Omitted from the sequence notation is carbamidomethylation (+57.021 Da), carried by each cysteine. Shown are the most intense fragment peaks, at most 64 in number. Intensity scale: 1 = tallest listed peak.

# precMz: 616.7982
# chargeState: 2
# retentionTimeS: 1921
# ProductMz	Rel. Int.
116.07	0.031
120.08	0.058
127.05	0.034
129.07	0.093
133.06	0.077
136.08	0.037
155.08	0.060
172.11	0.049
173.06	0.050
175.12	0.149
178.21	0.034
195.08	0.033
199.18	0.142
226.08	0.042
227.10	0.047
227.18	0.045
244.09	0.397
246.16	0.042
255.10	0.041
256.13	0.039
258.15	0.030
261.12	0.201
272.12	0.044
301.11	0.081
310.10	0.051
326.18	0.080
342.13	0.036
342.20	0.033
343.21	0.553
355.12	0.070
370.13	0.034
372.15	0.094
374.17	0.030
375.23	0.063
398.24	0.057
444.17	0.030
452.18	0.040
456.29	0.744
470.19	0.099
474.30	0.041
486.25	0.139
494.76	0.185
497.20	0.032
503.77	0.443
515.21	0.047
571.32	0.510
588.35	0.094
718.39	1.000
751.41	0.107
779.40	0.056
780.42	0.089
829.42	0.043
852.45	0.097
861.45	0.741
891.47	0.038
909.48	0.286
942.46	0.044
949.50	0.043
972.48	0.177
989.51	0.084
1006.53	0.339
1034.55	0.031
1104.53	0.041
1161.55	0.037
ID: AGDQE[Methyl]FDLPAR 0.90
Error: -1.2 ppm; Intensity explained: 62%; Cleavages seen: 10 of 10; Protein match: Dipeptidyl-peptidase (Fjoh_0416, A5FMW8); Location: 604-614; Protein's organism: Flavobacterium johnsoniae; Measured neutral mass: 1231.582 Da
Ion assignments:
m/z 175.12: y1
m/z 246.16: y2
m/z 343.21: y3
m/z 456.29: y4
m/z 571.32: y5
m/z 718.39: y6
m/z 861.45: y7
m/z 989.51: y8
m/z 1104.53: y9
m/z 1161.55: y10
m/z 129.07: b2
m/z 244.09: b3
m/z 372.15: b4
m/z 515.21: b5
m/z 326.18: y3-NH3
m/z 972.48: y8-NH3
m/z 486.25: y8-H2O²⁺
m/z 226.08: b3-H2O
m/z 355.12: b4-NH3
m/z 497.20: b5-H2O
m/z 173.06: int(GD)
m/z 272.12: int(QE[Methyl])
m/z 301.11: int(GDQ)
m/z 444.17: int(GDQE[Methyl])
m/z 120.08: F immonium

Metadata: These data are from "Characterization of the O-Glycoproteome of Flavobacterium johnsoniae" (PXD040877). Biological source: Flavobacterium johnsoniae UW101. Recorded for this sample: strain: UW101; extract: SDS-PAGE gel bands, trypsin digest. The sample was digested using trypsin. The data come from Orbitrap Fusion Lumos.